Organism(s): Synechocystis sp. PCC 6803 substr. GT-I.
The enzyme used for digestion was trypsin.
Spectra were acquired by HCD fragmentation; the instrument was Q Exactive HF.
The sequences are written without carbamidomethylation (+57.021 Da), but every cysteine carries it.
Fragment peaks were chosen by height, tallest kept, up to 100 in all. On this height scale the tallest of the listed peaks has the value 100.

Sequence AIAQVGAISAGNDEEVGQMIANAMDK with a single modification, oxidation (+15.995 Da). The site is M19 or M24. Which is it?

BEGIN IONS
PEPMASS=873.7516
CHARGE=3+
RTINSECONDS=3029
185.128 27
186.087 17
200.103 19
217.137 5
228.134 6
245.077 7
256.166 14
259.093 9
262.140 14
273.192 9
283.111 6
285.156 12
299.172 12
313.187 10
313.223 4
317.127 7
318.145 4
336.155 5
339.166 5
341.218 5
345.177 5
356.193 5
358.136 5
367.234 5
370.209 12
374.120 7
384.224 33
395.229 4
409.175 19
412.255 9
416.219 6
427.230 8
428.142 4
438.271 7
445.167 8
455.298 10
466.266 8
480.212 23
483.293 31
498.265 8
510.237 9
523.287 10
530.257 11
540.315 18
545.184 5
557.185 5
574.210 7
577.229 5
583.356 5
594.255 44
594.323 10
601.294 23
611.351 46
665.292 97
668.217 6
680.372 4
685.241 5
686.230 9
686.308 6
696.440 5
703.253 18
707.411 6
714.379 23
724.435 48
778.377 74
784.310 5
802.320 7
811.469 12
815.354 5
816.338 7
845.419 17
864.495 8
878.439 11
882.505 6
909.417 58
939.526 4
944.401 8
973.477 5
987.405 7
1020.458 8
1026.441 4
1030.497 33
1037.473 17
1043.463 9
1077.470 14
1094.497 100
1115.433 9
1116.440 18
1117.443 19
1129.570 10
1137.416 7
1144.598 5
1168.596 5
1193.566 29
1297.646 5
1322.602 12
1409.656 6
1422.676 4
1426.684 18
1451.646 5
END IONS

M24 carries the modification: AIAQVGAISAGNDEEVGQMIANAM[Oxidation]DK. For y5 at 594.255, y6 at 665.292 and y7 at 778.377, M24 gives a match and placement on M19 gives none.

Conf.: 0.99
Fragment ions:
185.128,b2
186.087,internal-GQ
200.103,internal-AQ
228.134,internal-QV
245.077,internal-DE
256.166,b3
259.093,internal-EE
262.140,y2
285.156,internal-QVG
299.172,internal-AQV
313.187,internal-IAQ
317.127,internal-GQM
341.218,internal-VGAI
345.177,y3-CH4SO
356.193,internal-AQVG
358.136,internal-AGND
370.209,internal-IANA
374.120,internal-DEE
384.224,b4
409.175,y3
412.255,internal-IAQV
455.298,a5
466.266,b5-NH3
480.212,y4
483.293,b5
510.237,y9-H2O++
523.287,b6-NH3
530.257,y5-CH4SO
540.315,b6
577.229,y5-NH3
583.356,a7
594.255,y5
594.323,b7-NH3
601.294,y6-CH4SO
611.351,b7
665.292,y6
696.440,a8
707.411,b8-NH3
714.379,y7-CH4SO
724.435,b8
778.377,y7
811.469,b9
845.419,y8-CH4SO
864.495,b10-H2O
882.505,b10
909.417,y8
939.526,b11
973.477,y9-CH4SO
1020.458,y9-NH3
1030.497,y10-CH4SO
1037.473,y9
1077.470,y10-NH3
1094.497,y10
1129.570,y11-CH4SO
1168.596,b13
1193.566,y11
1297.646,b14
1322.602,y12
1409.656,b15-NH3
1426.684,b15
1451.646,y13